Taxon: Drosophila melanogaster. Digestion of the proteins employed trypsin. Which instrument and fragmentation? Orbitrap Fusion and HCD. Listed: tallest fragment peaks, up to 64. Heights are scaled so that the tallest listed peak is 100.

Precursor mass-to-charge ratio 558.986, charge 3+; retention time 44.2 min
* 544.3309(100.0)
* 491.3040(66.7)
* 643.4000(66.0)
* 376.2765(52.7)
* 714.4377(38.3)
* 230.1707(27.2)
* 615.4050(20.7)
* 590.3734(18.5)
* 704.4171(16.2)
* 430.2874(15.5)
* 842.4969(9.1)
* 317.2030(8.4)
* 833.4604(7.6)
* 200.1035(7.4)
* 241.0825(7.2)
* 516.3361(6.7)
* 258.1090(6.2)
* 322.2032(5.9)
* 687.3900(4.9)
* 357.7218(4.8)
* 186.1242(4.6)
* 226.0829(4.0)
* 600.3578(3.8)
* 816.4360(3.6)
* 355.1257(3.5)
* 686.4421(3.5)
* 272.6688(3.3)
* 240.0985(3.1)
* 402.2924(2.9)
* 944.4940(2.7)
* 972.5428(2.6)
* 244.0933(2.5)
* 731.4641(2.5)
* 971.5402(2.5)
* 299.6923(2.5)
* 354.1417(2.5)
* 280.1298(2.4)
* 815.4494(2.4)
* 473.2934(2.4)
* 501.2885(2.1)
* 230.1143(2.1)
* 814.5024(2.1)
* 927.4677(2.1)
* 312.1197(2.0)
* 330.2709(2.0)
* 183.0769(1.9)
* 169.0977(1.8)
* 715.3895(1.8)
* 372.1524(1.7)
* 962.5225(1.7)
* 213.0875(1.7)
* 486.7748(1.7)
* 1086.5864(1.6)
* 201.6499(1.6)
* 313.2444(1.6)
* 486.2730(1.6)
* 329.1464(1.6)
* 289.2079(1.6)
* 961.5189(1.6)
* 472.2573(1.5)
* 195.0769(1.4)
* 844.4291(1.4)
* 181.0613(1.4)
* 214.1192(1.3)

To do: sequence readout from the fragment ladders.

The precursor at m/z 558.986, charge 3+, has a neutral mass of 1673.936 Da.

y fragments, read from the C-terminus, starting with one water and one proton (19.018):
y1 376.2765: +357.2587 = K(+229.16)
y2 491.3040: +115.0275 = D
y3 590.3734: +99.0694 = V
y4 704.4171: +114.0437 = N
y5 833.4604: +129.0433 = E
y6 961.5189: +128.0585 = Q
Step from the last y ion to MH+: 713.42 = an open gap

The b ladder begins at 1.007 (a proton) and is read from the N-terminus:
b1 317.2030: +316.1957 = S with the terminal +229.16
b2 430.2874: +113.0844 = L/I
b3 544.3309: +114.0435 = N
b4 643.4000: +99.0691 = V
b5 714.4377: +71.0377 = A
b6 842.4969: +128.0592 = Q
b7 971.5402: +129.0433 = E

[+229.1629]-SLNVAQENVDK[+229.1629] matches; calculated mass 1673.935 Da. Note that the steps do not separate L from I.

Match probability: 99%
Labelled peaks: 186.1242 (NV-CO internal) | 200.1035 (AQ internal) | 214.1192 (NV internal) | 226.0829 (EN-H2O internal) | 230.1143 (QE-CO internal) | 230.1707 (cleaved tag) | 240.0985 (QE-H2O internal) | 244.0933 (EN internal) | 258.1090 (QE internal) | 289.2079 (a1) | 317.2030 (b1) | 329.1464 (AQE internal) | 354.1417 (QEN-H2O internal) | 372.1524 (QEN internal) | 376.2765 (y1) | 402.2924 (a2) | 430.2874 (b2) | 472.2573 (y6-H2O++) | 473.2934 (y2-H2O) | 491.3040 (y2) | 516.3361 (a3) | 544.3309 (b3) | 590.3734 (y3) | 615.4050 (a4) | 643.4000 (b4) | 686.4421 (a5) | 687.3900 (y4-NH3) | 704.4171 (y4) | 714.4377 (b5) | 814.5024 (a6) | 815.4494 (y5-H2O) | 816.4360 (y5-NH3) | 833.4604 (y5) | 842.4969 (b6) | 944.4940 (y6-NH3) | 961.5189 (y6) | 962.5225 (y6 isotope) | 971.5402 (b7) | 972.5428 (b7 isotope)